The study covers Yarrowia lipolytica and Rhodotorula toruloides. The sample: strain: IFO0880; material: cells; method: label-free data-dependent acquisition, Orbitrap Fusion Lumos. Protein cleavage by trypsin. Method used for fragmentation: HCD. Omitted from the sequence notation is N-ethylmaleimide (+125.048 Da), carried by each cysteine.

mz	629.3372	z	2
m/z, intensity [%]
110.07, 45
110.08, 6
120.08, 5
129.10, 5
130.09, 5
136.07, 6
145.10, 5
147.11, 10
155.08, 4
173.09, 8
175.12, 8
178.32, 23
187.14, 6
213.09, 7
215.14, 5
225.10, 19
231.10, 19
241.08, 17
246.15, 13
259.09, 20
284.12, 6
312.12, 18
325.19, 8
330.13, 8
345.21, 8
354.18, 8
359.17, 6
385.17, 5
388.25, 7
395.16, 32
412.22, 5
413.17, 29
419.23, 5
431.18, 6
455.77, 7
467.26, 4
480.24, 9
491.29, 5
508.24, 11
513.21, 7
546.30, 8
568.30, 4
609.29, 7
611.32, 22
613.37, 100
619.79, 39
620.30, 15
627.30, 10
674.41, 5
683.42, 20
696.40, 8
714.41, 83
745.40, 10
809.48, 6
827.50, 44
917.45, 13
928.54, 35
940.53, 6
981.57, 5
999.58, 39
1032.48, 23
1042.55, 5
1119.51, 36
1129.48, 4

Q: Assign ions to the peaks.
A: 147.11 (y1+), 388.25 (y3+), 613.37 (y5+), 714.41 (y6+), 827.50 (y7+), 928.54 (y8+), 999.58 (y9+), 259.09 (b2+), 330.13 (b3+), 431.18 (b4+), 129.10 (y1-H2O+), 130.09 (y1-NH3+), 696.40 (y6-H2O+), 455.77 (y8-H2O++), 981.57 (y9-H2O+), 491.29 (y9-H2O++), 241.08 (b2-H2O+), 312.12 (b3-H2O+), 413.17 (b4-H2O+), 627.30 (b6-H2O+), 231.10 (a2+), 145.10 (int. AT-CO), 155.08 (int. AT-H2O), 173.09 (int. AT), 187.14 (int. TL-CO), 215.14 (int. TL), 354.18 (int. PQQ), 467.26 (int. PQQL)

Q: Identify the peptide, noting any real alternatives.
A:
#1 EEATLTPQQLK, near certain, 99%

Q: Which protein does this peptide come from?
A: RHTO0S29e01200g1_1 (RHTO0S_29e01200g, A0A061BI74, Rhodotorula toruloides), residues 265 to 275 (other genes whose proteins hold it: 2).

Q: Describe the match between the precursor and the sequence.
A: The error is -1.1 ppm, given a calculated m/z of 629.3379.